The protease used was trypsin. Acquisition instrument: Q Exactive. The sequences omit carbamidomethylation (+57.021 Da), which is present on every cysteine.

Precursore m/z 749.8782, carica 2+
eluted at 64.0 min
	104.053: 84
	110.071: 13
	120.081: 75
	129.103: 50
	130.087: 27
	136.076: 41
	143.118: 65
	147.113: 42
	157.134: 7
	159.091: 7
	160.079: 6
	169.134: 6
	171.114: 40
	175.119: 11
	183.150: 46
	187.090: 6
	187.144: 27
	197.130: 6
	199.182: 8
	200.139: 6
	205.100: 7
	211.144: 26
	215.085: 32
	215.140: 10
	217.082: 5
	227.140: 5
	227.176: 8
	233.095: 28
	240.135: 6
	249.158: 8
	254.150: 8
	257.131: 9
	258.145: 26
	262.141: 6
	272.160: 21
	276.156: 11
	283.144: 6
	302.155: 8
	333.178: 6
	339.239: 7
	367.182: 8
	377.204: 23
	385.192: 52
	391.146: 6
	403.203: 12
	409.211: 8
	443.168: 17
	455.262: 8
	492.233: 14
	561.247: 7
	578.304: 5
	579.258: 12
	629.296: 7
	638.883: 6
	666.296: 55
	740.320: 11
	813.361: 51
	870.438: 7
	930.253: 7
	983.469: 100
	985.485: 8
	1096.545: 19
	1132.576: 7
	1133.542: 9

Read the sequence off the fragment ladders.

The 2+ precursor ion, m/z 749.8782, has neutral mass 1497.742 Da.

y series, reading in from the C-terminus, initial value water plus a proton (19.018):
y1 147.113: +128.095 = K
y2 276.156: +129.043 = E
y3 377.204: +101.048 = T
y4 492.233: +115.029 = D
y5 579.258: +87.025 = S
y6 666.296: +87.038 = S
y7 813.361: +147.065 = F
y9 983.469: +170.108 = a gap that may be A + V, or G + L/I (this step gives no order)
y10 1096.545: +113.076 = L/I
Delta mass, final y ion to intact peptide (MH+): 402.20 = an unassigned stretch

b ions, from the N-terminus, starting at a proton (1.007):
b2 171.114: +170.107 = a gap that may be A + V, or G + L/I (this step gives no order)
b3 302.155: +131.041 = M
b4 403.203: +101.048 = T

Putting the steps together: <170.107>MTL<170.108>FSSDTEK. This is not a full sequence. Leu and Ile weigh the same, so both are written L.

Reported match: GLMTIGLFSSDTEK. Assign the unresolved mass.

GL weighs 170.106, for the gap of 170.107.
GL weighs 170.106, for the gap of 170.108.
The whole peptide comes to 1497.738 Da, against 1497.742 measured.

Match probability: 0.99
Interpreted peaks: [(983.469, "y9"), (104.053, "Imm-M"), (120.081, "Imm-F"), (143.118, "a2"), (666.296, "y6"), (385.192, "b4-H2O"), (813.361, "y7"), (129.103, "y1-H2O"), (147.113, "y1"), (171.114, "b2"), (215.085, "int MT-H2O"), (233.095, "int MT"), (187.144, "int TI-CO"), (130.087, "y1-NH3"), (258.145, "y2-H2O"), (377.204, "y3"), (272.160, "int TIG"), (1096.545, "y10"), (492.233, "y4"), (403.203, "b4"), (579.258, "y5"), (276.156, "y2"), (215.140, "int TI"), (302.155, "b3"), (254.150, "int TIG-H2O"), (561.247, "y5-H2O"), (205.100, "int MT-CO"), (197.130, "int TI-H2O"), (391.146, "int SSDT"), (217.082, "int DT")]